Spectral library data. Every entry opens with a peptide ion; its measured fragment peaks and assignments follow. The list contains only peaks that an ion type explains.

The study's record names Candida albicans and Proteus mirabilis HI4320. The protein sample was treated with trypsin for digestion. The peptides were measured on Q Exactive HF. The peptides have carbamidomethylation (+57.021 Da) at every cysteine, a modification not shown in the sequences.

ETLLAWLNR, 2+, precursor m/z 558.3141
659.357, 9999 (y5)
213.087, 7660 (b2-H2O)
772.447, 5073 (y6)
588.325, 4499 (y4)
175.119, 4431 (y1)
402.243, 3418 (y3)
Assignment confidence: 0.99